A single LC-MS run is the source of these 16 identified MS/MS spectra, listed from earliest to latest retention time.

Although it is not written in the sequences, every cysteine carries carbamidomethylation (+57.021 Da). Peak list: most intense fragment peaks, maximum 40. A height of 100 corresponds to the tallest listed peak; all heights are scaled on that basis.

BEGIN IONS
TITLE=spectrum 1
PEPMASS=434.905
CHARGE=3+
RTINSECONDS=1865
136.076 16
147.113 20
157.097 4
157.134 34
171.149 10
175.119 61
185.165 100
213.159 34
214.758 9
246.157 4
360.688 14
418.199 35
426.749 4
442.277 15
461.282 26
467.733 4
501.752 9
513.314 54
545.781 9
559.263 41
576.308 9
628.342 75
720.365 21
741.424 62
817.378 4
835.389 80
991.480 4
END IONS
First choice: IVVGVDGSDSARK, probability 99%
Neutral mass: 1301.693 Da
Fragment assignments: 147.113 is y1, 157.097 is int(VG), 185.165 is a2, 213.159 is b2, 360.688 is y7++, 418.199 is y8++, 461.282 is y4, 467.733 is y9++, 545.781 is y11++, 576.308 is y5, 720.365 is y7, 817.378 is y8-H2O, 835.389 is y8, 991.480 is y10

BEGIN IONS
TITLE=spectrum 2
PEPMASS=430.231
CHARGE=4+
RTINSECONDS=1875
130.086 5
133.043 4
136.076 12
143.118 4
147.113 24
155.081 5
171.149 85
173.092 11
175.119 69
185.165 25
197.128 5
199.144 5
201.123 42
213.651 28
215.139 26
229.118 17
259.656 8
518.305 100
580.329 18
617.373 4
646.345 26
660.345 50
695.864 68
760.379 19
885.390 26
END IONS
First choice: VVEACERLGSVGSAKR, probability 90%
Neutral mass: 1716.895 Da
Fragment assignments: 133.043 is imm C(cam), 171.149 is a2, 175.119 is y1, 199.144 is b2, 201.123 is int(VE-CO), 229.118 is int(VE), 259.656 is y5++, 518.305 is y5, 580.329 is y11++, 617.373 is y6, 660.345 is y12++, 695.864 is y13++, 760.379 is y14++

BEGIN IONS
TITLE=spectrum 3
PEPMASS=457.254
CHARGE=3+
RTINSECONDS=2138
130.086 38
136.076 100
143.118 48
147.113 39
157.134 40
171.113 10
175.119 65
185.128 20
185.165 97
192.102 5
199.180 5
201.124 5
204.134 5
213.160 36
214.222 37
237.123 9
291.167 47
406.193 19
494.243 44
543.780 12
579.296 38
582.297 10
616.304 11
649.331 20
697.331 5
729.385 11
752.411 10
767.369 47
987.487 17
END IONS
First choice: VLAVGPGRVDDSGK, probability 99%
Neutral mass: 1368.740 Da
Fragment assignments: 130.086 is y1-NH3, 143.118 is int(AV-CO), 147.113 is y1, 157.134 is int(LA-CO), 171.113 is int(AV), 185.128 is int(LA), 185.165 is a2, 204.134 is y2, 213.160 is b2, 291.167 is y3, 406.193 is y4, 494.243 is y10++, 543.780 is y11++, 579.296 is y12++, 987.487 is y10

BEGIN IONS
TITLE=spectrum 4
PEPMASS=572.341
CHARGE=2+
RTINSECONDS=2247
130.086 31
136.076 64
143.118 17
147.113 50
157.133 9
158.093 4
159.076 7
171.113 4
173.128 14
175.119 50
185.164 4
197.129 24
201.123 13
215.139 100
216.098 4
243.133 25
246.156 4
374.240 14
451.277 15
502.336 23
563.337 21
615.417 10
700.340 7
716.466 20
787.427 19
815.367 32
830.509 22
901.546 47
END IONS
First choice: ELANTIKNIK, probability 99%
Neutral mass: 1142.667 Da
Fragment assignments: 130.086 is y1-NH3, 147.113 is y1, 215.139 is a2, 216.098 is int(NT), 243.133 is b2, 374.240 is y3, 451.277 is y8++, 502.336 is y4, 563.337 is precursor-H2O++, 615.417 is y5, 716.466 is y6, 830.509 is y7, 901.546 is y8

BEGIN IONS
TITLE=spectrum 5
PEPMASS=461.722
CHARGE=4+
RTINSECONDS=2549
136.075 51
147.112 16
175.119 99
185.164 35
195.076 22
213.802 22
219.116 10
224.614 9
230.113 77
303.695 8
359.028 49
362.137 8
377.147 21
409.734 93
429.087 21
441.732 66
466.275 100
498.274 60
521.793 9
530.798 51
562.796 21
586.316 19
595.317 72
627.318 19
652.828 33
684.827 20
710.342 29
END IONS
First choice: TQM[Oxidation]VDEEIM[Oxidation]EKFRR, probability 99%
Neutral mass: 1842.859 Da
Fragment assignments: 175.119 is y1, 230.113 is b2, 303.695 is y4++, 362.137 is int(M[Oxidation]VD), 377.147 is b3, 409.734 is y6-CH4SO++, 441.732 is y6++, 466.275 is y7-CH4SO++, 498.274 is y7++, 530.798 is y8-CH4SO++, 562.796 is y8++, 595.317 is y9-CH4SO++, 627.318 is y9++, 652.828 is y10-CH4SO++, 684.827 is y10++

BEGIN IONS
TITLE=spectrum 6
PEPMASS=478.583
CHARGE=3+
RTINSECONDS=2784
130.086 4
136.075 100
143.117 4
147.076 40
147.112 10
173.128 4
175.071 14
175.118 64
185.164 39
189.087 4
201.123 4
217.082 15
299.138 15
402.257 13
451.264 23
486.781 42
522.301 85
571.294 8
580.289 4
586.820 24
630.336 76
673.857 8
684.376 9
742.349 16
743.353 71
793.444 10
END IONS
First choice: SSSEAAALISDARR, probability 99%
Neutral mass: 1432.727 Da
Fragment assignments: 147.076 is a2, 173.128 is int(IS-CO), 175.071 is b2, 175.118 is y1, 189.087 is int(SE-CO), 201.123 is int(IS), 217.082 is int(SE), 402.257 is y3, 451.264 is y8++, 486.781 is y9++, 522.301 is y10++, 586.820 is y11++, 630.336 is y12++, 673.857 is y13++

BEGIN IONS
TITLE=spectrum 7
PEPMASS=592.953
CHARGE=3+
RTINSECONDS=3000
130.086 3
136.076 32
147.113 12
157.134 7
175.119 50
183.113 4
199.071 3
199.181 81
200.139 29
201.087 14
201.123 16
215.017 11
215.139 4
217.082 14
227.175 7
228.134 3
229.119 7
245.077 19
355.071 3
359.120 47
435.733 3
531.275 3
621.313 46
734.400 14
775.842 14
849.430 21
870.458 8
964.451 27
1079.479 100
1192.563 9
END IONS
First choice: LLDENIDDDISCAKR, probability 99%
Neutral mass: 1775.837 Da
Fragment assignments: 175.119 is y1, 183.113 is int(IS-H2O), 199.181 is a2, 200.139 is int(AK), 201.123 is int(IS), 217.082 is int(DE-CO), 227.175 is b2, 228.134 is int(NI), 229.119 is int(LD), 245.077 is int(DE), 359.120 is int(DEN), 621.313 is y5, 734.400 is y6, 775.842 is y13++, 849.430 is y7, 964.451 is y8, 1079.479 is y9, 1192.563 is y10

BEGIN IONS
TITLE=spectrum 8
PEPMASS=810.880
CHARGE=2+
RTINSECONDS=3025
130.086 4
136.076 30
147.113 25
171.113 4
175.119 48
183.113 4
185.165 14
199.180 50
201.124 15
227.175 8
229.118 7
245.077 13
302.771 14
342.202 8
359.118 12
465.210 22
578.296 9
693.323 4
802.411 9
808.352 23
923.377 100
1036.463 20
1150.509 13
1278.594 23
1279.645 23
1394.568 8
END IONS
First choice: LLDENIDDDISCAK, probability 99%
Neutral mass: 1619.745 Da
Fragment assignments: 130.086 is y1-NH3, 147.113 is y1, 199.180 is a2, 201.124 is y2-NH3, 227.175 is b2, 229.118 is int(LD), 245.077 is int(DE), 342.202 is b3, 359.118 is int(DEN), 465.210 is y4, 578.296 is y5, 693.323 is y6, 808.352 is y7, 923.377 is y8, 1036.463 is y9, 1150.509 is y10, 1394.568 is y12

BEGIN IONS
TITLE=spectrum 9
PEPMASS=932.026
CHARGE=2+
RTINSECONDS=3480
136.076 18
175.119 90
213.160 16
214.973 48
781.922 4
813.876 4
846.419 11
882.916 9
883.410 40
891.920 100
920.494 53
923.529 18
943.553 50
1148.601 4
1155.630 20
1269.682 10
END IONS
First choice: VLAPGRNPDVEVSVALAR, probability 90%
Neutral mass: 1862.037 Da
Fragment assignments: 175.119 is y1, 213.160 is b2, 781.922 is y15-NH3++, 920.494 is b9, 943.553 is y9, 1148.601 is b11, 1155.630 is y11, 1269.682 is y12

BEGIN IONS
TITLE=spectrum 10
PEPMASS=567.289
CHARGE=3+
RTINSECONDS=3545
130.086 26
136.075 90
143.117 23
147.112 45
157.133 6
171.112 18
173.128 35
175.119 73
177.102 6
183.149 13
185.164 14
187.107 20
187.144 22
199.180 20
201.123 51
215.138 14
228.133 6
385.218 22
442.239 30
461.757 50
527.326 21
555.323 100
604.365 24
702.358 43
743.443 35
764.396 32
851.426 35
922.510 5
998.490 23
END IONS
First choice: RIDGLM[Oxidation]FSCTSLGVK, probability 99%
Neutral mass: 1698.845 Da
Fragment assignments: 130.086 is y1-NH3, 143.117 is int(GL-CO), 147.112 is y1, 171.112 is int(GL), 173.128 is int(SL-CO), 201.123 is int(SL), 385.218 is b3, 442.239 is b4, 527.326 is a5, 555.323 is b5, 604.365 is y6, 702.358 is b6, 764.396 is y7, 851.426 is y8, 998.490 is y9

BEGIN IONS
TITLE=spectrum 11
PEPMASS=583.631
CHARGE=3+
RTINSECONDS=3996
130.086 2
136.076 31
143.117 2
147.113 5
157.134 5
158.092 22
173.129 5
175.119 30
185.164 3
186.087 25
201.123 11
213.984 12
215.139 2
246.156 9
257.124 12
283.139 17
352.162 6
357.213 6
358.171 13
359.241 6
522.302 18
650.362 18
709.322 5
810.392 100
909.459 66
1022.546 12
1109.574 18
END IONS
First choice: NAATPGQSLVCQYLAR, probability 99%
Neutral mass: 1747.871 Da
Fragment assignments: 136.076 is imm Y, 158.092 is a2, 173.129 is int(SL-CO), 175.119 is y1, 186.087 is b2, 201.123 is int(SL), 246.156 is y2, 257.124 is b3, 283.139 is int(PGQ), 358.171 is b4, 359.241 is y3, 522.302 is y4, 650.362 is y5, 709.322 is b8-H2O, 810.392 is y6, 909.459 is y7, 1022.546 is y8, 1109.574 is y9

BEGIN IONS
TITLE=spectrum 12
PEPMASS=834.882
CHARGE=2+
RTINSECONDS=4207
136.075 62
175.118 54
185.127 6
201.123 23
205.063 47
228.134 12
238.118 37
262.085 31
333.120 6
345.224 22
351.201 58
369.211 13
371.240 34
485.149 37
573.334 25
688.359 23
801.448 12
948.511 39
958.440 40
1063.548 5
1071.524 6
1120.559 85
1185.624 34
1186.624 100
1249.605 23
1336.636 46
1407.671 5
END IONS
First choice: M[Oxidation]GGASEGDFLDLDAVR, probability 99%
Neutral mass: 1667.749 Da
Fragment assignments: 175.118 is y1, 205.063 is b2, 262.085 is b3, 333.120 is b4, 345.224 is y3, 573.334 is y5, 688.359 is y6, 801.448 is y7, 948.511 is y8, 1063.548 is y9, 1120.559 is y10, 1249.605 is y11, 1336.636 is y12, 1407.671 is y13

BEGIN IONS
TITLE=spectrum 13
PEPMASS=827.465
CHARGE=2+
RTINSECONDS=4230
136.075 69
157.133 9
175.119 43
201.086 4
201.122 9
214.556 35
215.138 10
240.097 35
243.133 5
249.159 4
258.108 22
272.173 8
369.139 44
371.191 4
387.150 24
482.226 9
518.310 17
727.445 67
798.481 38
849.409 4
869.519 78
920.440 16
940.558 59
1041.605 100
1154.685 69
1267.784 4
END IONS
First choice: EQEILTAAAPLIQTR, probability 99%
Neutral mass: 1652.915 Da
Fragment assignments: 175.119 is y1, 215.138 is int(LT), 240.097 is b2-H2O, 243.133 is int(EI), 258.108 is b2, 369.139 is b3-H2O, 371.191 is int(QEI), 387.150 is b3, 482.226 is b4-H2O, 727.445 is y6, 798.481 is y7, 869.519 is y8, 940.558 is y9, 1041.605 is y10, 1154.685 is y11

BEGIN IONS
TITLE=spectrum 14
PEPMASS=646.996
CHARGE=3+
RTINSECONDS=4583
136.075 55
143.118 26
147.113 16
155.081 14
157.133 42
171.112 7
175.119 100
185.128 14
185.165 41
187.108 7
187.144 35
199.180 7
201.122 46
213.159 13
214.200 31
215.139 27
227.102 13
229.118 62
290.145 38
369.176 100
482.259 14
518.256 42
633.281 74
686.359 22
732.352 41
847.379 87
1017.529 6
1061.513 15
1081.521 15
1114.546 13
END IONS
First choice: IDLPGVDPATIDVDVEDR, probability 90%
Neutral mass: 1937.966 Da
Fragment assignments: 155.081 is int(PG), 175.119 is y1, 187.144 is int(TI-CO), 201.122 is a2, 215.139 is int(TI), 229.118 is b2, 290.145 is y2, 369.176 is int(PGVD), 518.256 is y4, 633.281 is y5, 732.352 is y6, 847.379 is y7, 1061.513 is y9, 1114.546 is y10-H2O

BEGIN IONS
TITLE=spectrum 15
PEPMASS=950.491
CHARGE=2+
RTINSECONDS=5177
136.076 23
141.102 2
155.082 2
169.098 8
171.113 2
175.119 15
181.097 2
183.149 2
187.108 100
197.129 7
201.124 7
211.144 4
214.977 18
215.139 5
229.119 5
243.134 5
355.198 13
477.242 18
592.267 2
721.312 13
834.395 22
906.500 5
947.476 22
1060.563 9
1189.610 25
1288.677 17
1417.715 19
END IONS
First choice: GNPTLEVEILLEDGSSAR, probability 99%
Neutral mass: 1898.967 Da
Fragment assignments: 175.119 is y1, 197.129 is int(TL-H2O), 201.124 is int(EV-CO), 215.139 is int(TL), 229.119 is int(EV), 243.134 is int(LE), 477.242 is y5, 592.267 is y6, 721.312 is y7, 834.395 is y8, 947.476 is y9, 1060.563 is y10, 1189.610 is y11, 1288.677 is y12, 1417.715 is y13

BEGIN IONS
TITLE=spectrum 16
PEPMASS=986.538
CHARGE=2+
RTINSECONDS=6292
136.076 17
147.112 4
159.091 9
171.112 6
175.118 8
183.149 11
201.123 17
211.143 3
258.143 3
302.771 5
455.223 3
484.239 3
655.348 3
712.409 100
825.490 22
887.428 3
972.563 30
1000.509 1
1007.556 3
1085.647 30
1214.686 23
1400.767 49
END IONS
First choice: SLGASGVWELFIPGVGVGAR, probability 90%
Neutral mass: 1971.061 Da
Fragment assignments: 159.091 is imm W, 171.112 is int(LG), 175.118 is y1, 183.149 is int(IP-CO), 201.123 is b2, 211.143 is int(IP), 258.143 is b3, 455.223 is b6-H2O, 712.409 is y8, 825.490 is y9, 887.428 is b9, 972.563 is y10, 1000.509 is b10, 1085.647 is y11, 1214.686 is y12, 1400.767 is y13

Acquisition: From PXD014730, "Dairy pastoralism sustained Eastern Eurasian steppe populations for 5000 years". Experimental condition: organism: Homo sapiens (ancient); material: dental calculus; extract: demineralized, SP3 protein extraction. Enzymatic digestion was performed using trypsin. The instrument in this experiment was Q Exactive.